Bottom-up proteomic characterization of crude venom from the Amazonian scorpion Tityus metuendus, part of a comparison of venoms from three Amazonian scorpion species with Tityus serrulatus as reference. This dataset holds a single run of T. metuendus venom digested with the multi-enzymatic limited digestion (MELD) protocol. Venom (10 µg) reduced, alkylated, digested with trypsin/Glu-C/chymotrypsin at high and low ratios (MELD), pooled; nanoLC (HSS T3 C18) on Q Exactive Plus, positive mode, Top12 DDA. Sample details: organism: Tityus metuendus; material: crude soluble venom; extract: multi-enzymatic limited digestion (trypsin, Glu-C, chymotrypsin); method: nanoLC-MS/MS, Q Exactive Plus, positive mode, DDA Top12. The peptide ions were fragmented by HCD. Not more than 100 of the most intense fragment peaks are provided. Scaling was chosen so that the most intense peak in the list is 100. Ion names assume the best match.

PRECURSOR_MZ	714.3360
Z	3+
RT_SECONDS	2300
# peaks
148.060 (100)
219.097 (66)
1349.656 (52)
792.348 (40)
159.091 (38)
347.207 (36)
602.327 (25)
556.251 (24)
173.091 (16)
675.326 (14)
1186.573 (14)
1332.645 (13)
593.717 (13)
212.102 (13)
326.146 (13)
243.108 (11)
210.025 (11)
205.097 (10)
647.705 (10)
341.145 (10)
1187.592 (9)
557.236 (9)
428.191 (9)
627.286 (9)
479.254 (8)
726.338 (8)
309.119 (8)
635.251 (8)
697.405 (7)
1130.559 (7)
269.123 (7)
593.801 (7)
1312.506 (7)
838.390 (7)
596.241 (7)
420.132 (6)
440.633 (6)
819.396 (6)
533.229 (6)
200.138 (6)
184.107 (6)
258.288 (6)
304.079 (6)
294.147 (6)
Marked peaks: 148.060 y1 | 173.091 int(TA) | 184.107 int(PN-CO) | 200.138 b2 | 205.097 int(GF) | 212.102 int(PN) | 219.097 y2 | 243.108 int(NQ) | 269.123 int(PNG) | 326.146 int(PNGG) | 347.207 b3 | 479.254 b9++ | 602.327 b6 | 675.326 b12++ | 697.405 b7-H2O | 792.348 y8 | 1186.573 b11
Candidate sequences:
1. KAFPSAINQDNYPNGGFTAE - probable
Molecular formula: C95H137N25O32
Precursor mass error: +0.0 ppm
Intensity explained: 56%
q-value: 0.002
Neutral mass: 2139.986 Da